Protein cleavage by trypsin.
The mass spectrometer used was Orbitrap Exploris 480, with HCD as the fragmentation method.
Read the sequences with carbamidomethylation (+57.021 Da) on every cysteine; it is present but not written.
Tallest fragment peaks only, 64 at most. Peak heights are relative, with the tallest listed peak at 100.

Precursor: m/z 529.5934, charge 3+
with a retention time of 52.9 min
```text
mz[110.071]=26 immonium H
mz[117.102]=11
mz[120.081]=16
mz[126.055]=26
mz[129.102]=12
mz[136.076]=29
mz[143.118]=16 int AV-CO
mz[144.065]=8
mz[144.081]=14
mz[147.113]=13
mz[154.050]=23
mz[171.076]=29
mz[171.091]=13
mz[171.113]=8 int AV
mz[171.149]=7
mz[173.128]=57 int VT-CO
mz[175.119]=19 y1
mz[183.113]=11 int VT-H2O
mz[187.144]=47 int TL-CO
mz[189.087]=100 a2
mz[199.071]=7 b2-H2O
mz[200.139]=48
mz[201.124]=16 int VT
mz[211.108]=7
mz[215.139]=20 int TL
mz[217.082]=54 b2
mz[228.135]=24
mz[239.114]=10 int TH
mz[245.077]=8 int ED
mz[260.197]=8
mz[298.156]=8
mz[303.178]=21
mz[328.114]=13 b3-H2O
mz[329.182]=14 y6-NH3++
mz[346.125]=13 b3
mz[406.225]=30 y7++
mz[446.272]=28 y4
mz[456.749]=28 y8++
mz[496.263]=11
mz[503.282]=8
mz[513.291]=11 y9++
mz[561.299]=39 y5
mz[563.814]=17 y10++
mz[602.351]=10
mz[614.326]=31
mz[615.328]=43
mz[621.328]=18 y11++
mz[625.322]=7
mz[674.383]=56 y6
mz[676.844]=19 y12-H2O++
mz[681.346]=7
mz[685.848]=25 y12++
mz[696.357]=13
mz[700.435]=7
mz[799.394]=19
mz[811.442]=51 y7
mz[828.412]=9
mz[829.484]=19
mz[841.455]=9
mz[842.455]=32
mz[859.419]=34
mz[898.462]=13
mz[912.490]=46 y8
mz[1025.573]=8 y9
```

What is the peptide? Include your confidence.
SEEDTLTHLDAVTR, probability 99%

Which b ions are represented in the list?
b2 and b3.